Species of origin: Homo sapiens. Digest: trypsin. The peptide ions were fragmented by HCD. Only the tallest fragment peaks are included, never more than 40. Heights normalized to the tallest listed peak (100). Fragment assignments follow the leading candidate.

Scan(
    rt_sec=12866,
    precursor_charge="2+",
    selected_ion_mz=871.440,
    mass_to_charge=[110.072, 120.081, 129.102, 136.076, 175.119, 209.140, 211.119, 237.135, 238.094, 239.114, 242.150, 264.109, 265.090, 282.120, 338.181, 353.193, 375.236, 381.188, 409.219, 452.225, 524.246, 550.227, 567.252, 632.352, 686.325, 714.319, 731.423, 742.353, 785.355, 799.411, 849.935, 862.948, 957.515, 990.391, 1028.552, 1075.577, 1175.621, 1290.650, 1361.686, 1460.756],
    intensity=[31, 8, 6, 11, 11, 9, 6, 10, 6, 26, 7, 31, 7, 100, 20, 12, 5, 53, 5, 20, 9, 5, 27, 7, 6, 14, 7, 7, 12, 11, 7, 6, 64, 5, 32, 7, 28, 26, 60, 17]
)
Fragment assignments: 175.119 y1 | 375.236 y3 | 632.352 y5 | 731.423 y6 | 957.515 y8 | 1028.552 y9 | 1175.621 y10 | 1290.650 y11 | 1361.686 y12 | 1460.756 y13 | 799.411 y14^2+ | 282.120 b2 | 381.188 b3 | 452.225 b4 | 567.252 b5 | 714.319 b6 | 785.355 b7 | 264.109 b2-H2O | 353.193 a3 | 686.325 a6 | 209.140 internal HV-CO | 237.135 internal HV | 110.072 H immonium | 120.081 F immonium
Rank 1: (carb)-THVADFAPEVAWVTR
Chance of being right: 99%
Source protein: Bifunctional glutamate/proline--tRNA ligase (EPRS1, P07814)
Position in protein: 1092-1106
Species: Homo sapiens